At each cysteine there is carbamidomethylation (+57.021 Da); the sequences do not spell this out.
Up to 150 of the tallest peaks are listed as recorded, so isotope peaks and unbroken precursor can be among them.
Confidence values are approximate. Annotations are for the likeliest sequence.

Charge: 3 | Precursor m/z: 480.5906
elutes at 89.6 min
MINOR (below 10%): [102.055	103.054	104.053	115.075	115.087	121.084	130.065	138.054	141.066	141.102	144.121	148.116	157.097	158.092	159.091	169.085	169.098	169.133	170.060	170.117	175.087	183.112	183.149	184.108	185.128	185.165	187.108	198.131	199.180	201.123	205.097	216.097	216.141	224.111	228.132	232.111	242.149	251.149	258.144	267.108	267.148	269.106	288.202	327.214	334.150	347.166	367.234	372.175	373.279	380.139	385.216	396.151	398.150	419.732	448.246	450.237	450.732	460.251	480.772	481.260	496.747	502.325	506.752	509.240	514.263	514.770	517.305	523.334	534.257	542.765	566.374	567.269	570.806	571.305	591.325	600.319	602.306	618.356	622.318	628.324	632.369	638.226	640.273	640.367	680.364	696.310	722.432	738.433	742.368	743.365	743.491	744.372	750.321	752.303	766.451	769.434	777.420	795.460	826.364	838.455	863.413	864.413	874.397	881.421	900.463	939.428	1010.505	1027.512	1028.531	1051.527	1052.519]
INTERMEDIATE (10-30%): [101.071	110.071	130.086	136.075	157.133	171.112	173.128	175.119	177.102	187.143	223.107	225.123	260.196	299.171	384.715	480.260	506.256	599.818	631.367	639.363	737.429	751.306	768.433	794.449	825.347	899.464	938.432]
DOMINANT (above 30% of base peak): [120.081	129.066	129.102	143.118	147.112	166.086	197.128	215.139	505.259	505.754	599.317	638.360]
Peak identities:
y1 147.112
y2 260.196
y3 373.279
y3^2 187.143
y4 502.325
y5 631.367
y6 768.433
y6^2 384.715
y7 899.464
y7^2 450.237
y8 1027.512
y8^2 514.263
y9^2 570.806
y10^2 599.317
b8 938.432
y1-H2O 129.102
y1-NH3 130.086
y8-NH3 1010.505
y8-H2O^2 505.259
y8-NH3^2 505.754
b2-H2O 225.123
a1 102.055
a2 215.139
int. GLQ 299.171
int. EEL 372.175
int. MHE-H2O 380.139
int. HEE 396.151
int. MHE 398.150
imm(Q) 101.071
imm(M) 104.053
imm(H) 110.071
y1 iso1 148.116
a2 iso1 216.141
y6^2 iso1 385.216
y8-NH3^2 iso1 506.256
y9^2 iso1 571.305
y10^2 iso1 599.818
y10^2 iso2 600.319
y5 iso1 632.369
y6 iso1 769.434
y7 iso1 900.463
b8 iso1 939.428
Peptide matches:
  EIGLQMHEELLK (prob. 99%)
Formula: C63H106N16O20S
Theoretical neutral mass: 1438.7490 Da
Explained intensity: 39%
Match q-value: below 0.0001
Organism: Mus musculus
Measured neutral mass: 1438.750 Da
Order taken from the database: E1-I2

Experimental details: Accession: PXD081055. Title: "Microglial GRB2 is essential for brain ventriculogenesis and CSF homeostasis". Derived from Mus musculus. Sample conditions: material: whole brain; genotype: wild type (Grb2 fl/fl control). Peptides were generated by digestion with trypsin. Acquisition details: instrument Q Exactive Plus, fragmentation HCD.